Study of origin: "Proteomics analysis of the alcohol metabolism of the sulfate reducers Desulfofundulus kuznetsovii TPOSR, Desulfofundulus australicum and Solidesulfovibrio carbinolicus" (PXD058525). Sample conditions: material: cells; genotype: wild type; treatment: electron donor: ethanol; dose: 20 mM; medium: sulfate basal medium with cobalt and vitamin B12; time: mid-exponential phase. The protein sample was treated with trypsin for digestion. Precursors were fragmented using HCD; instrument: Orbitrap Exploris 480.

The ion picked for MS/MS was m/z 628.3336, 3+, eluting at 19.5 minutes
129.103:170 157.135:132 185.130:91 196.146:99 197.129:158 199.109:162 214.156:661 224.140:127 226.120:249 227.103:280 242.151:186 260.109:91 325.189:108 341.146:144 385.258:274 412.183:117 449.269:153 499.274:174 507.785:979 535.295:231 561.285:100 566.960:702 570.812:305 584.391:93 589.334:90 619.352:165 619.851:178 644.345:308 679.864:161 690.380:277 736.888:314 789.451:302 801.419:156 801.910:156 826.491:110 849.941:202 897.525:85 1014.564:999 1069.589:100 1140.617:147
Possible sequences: {"LAPENAFAGDAGGQAKPLR": "almost certain"}
Molecular formula: C82H131N25O26 | Monoisotopic mass: 1881.9697 Da | Precursor error: +4.9 ppm | Explained intensity: 40% | Bond coverage: 11 of 18 | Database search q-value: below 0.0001 | Source protein: Uncharacterized protein (C3Y92_10505, A0A4P6HK91) | Position in protein: 272-290 | Residues the ladder does not order: L1-A2, G9-D10, G12-Q14, A15-K16, P17-R19
Matched peaks:
* 157.135 = a2+
* 185.130 = b2+
* 341.146 = internal PEN
* 385.258 = y3+
* 412.183 = internal APEN
* 449.269 = y9++
* 535.295 = y11++
* 566.960 = y17+++
* 570.812 = y12++
* 584.391 = y5+
* 644.345 = y13++
* 679.864 = y14++
* 736.888 = y15++
* 801.419 = y16++
* 826.491 = y8+
* 849.941 = y17++
* 897.525 = y9+
* 1069.589 = y11+
* 1140.617 = y12+
Likely also present: QIPQVTGASGLGK, charge 2, m/z 628.36; its peaks: b2+ 242.151, y7+ 589.334, y8+ 690.380, y9+ 789.451, y11+ 1014.564